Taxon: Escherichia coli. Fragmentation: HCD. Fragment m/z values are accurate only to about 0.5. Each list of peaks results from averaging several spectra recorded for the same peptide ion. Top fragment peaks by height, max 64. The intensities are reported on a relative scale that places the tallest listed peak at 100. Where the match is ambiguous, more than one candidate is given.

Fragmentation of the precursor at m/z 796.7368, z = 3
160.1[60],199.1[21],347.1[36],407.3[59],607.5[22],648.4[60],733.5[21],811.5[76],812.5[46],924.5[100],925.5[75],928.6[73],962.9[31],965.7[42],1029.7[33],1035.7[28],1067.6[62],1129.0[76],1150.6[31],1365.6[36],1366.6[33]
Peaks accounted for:
407.3	y3
648.4	y5
811.5	y6
924.5	y7
1129.0	y18++
347.1	b3
1365.6	b11
812.5	y6 isotope
925.5	y7 isotope
1366.6	b11 isotope
Leading candidate: MTNLPHWWQNGVIYQIYPK, good, 90%
PTMs: none
Elemental formula: C114H162N28O27S
Bond coverage: 7 of 18
Residues the ladder does not order: T2-N3, L4-G11, Q15-I16, Y17-K19